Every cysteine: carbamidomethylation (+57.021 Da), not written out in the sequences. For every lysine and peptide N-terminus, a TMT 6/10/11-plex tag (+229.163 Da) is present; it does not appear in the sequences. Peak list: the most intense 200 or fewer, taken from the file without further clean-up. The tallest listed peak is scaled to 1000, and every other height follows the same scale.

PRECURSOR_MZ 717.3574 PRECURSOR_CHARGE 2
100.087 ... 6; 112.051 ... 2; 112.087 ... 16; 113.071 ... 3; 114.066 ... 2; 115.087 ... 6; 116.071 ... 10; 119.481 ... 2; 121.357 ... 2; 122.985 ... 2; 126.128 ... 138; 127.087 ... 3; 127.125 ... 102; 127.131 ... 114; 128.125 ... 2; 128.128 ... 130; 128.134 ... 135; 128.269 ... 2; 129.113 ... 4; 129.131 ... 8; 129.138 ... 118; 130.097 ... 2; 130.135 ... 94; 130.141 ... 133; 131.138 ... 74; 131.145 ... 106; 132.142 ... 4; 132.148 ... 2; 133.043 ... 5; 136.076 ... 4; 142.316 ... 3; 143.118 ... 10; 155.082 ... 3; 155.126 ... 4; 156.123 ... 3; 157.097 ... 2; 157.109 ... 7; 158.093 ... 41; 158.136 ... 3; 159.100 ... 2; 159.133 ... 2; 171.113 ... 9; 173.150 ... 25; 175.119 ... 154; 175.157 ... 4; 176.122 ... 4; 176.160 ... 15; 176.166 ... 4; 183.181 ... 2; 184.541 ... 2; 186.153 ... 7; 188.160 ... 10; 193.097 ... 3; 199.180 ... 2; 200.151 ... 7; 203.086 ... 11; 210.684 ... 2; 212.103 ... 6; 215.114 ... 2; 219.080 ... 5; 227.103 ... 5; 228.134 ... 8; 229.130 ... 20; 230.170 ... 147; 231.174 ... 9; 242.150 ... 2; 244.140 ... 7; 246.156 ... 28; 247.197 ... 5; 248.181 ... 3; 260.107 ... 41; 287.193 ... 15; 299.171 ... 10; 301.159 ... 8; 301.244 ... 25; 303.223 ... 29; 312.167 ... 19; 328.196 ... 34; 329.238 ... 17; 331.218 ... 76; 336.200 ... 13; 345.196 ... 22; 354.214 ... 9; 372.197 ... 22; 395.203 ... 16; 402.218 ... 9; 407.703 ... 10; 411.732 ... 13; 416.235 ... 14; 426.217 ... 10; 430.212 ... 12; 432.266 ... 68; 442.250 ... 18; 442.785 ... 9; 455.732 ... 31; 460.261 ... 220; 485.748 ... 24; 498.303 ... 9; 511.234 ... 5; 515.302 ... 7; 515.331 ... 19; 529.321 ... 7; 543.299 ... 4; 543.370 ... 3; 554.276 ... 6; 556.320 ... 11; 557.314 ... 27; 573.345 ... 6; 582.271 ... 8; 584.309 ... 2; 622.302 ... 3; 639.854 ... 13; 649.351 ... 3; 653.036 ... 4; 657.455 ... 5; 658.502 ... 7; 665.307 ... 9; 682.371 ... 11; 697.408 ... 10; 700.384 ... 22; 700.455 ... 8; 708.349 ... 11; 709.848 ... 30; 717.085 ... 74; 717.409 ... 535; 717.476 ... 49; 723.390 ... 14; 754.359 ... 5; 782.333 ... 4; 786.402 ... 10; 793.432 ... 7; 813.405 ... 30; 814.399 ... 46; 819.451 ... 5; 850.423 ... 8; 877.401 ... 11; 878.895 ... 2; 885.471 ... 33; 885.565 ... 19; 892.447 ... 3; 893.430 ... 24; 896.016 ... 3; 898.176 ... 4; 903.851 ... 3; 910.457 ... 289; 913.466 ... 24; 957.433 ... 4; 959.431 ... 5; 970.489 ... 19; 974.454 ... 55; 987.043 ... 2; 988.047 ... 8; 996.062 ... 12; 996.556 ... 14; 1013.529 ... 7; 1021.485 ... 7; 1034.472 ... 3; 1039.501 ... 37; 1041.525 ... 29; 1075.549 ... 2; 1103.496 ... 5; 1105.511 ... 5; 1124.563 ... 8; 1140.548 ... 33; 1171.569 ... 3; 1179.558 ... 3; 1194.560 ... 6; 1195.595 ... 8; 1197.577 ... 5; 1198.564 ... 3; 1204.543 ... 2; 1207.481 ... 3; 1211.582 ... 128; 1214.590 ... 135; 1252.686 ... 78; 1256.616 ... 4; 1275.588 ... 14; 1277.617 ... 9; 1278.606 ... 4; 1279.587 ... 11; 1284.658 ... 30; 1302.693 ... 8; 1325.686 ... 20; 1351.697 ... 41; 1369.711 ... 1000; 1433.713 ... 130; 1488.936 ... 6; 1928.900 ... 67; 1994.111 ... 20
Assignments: 112.087 imm. R-NH3 | 126.128 tag reporter | 127.125 tag reporter | 127.131 tag reporter | 128.125 tag reporter | 128.128 tag reporter | 128.134 tag reporter | 129.113 imm. R | 129.131 tag reporter | 129.138 tag reporter | 130.135 tag reporter | 130.141 tag reporter | 131.138 tag reporter | 131.145 tag reporter | 132.142 tag reporter 13C | 132.148 tag reporter 13C | 133.043 imm. C(cam) | 157.109 y1-H2O | 158.093 y1-NH3 | 175.119 y1 | 176.122 y1 13C | 228.134 internal-VGA | 229.130 y2-NH3 | 230.170 tag ion | 231.174 tag ion 13C | 246.156 y2 | 303.223 a1 | 331.218 b1 | 432.266 a2 | 442.250 b2-H2O | 460.261 b2 | 511.234 internal-PPCVG | 529.321 a3 | 556.320 y6-CH4SO | 557.314 b3 | 582.271 internal-PPCVGA | 708.349 p-H2O^2 | 786.402 a5 | 813.405 y8-CH4SO | 814.399 b5 | 877.401 y8 | 885.471 a6 | 910.457 y9-CH4SO | 913.466 b6 | 957.433 y9-NH3 | 970.489 b7 | 974.454 y9 | 1013.529 a8 | 1039.501 y10-CH4SO | 1041.525 b8 | 1103.496 y10 | 1124.563 b9-CH4SO | 1195.595 b10-CH4SO | 1433.713 p
Candidate: TEPPCVGAM[Oxidation]AR (0.99)
Mass error: -0.2 ppm | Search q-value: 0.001 | Precursor neutral mass: 1432.700 Da | Order taken from the database: P4-C5

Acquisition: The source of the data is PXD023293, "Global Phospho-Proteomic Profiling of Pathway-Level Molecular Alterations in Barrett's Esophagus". The sample comes from Homo sapiens. Peptides were generated by digestion with trypsin. Instrument for these spectra: Q Exactive HF-X. Charge deconvolution was applied to those fragments whose charge was readable.